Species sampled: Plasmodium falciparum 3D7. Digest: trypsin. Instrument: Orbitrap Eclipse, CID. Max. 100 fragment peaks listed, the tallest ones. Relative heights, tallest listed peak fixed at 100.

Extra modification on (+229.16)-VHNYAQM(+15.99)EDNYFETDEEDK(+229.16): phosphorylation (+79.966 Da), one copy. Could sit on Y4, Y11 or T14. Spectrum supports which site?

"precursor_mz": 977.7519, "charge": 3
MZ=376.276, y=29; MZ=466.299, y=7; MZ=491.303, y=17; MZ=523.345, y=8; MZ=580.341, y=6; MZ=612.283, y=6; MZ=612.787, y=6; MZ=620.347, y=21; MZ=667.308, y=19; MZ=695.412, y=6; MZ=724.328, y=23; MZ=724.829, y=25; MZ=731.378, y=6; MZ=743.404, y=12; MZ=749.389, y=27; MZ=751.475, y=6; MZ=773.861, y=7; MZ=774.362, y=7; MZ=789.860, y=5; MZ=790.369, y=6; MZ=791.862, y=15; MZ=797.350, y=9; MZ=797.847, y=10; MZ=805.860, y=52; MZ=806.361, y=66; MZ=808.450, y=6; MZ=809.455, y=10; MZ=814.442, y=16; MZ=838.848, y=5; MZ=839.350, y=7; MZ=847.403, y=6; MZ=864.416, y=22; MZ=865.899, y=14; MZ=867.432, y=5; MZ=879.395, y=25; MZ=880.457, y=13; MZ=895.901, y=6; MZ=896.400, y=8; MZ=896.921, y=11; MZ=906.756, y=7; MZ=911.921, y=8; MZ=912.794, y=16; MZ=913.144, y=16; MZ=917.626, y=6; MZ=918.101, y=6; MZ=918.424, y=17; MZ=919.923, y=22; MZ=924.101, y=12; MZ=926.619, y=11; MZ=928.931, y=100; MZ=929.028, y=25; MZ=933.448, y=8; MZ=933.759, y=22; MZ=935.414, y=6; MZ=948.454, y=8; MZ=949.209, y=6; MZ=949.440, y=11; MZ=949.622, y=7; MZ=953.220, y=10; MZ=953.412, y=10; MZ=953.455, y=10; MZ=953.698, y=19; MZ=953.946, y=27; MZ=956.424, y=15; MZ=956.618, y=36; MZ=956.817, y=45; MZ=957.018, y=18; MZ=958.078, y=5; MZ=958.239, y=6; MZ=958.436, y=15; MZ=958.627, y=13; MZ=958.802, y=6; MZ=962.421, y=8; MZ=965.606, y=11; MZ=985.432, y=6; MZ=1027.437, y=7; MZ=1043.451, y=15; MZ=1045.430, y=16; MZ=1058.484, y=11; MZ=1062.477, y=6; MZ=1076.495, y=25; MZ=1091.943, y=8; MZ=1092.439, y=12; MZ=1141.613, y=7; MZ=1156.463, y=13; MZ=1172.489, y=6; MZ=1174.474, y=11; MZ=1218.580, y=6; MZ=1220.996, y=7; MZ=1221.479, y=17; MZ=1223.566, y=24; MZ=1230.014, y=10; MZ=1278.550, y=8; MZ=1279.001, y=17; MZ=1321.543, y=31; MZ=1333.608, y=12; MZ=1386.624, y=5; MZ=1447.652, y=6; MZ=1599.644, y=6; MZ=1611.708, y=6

A modification at T14 accounts for b(11)++ at 805.860, b(12)++ at 879.395 and y(8) at 1321.543, whereas one at Y11 does not. The signal assigned to b(11)++ at 805.860, b(12)++ at 879.395 and y(8) at 1321.543 is compatible with T14 and not with Y4. Localized to T14: (+229.16)-VHNYAQM(+15.99)EDNYFET(+79.97)DEEDK(+229.16).

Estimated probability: 99%
Peaks accounted for:
- b(11)++ isotope, 806.361
- b(11)++, 805.860
- y(8), 1321.543
- y(1), 376.276
- y(4), 749.389
- b(10)++ isotope, 724.829
- y(7)-H3PO4, 1076.495
- b(12)++, 879.395
- y(8)-H3PO4, 1223.566
- b(10)++, 724.328
- y(5), 864.416
- y(3), 620.347
- b(9)++, 667.308
- y(2), 491.303
- y(6), 1045.430
- b(5), 814.442
- p-CH4SO+++, 956.424
- b(16)++, 1156.463
- b(9), 1333.608
- b(15)++ isotope, 1092.439
- b(4), 743.404
- y(7), 1174.474
- b(11)-NH3++ isotope, 797.847
- b(11)-NH3++, 797.350
- b(15)++, 1091.943
- b(2), 466.299
- y(4)-H2O, 731.378
- b(10), 1447.652
- b(14)-H3PO4++, 985.432
- y(8)-H3PO4++ isotope, 612.787
- b(8), 1218.580
- b(3), 580.341
- y(8)-H3PO4++, 612.283
- y(9)-H3PO4, 1386.624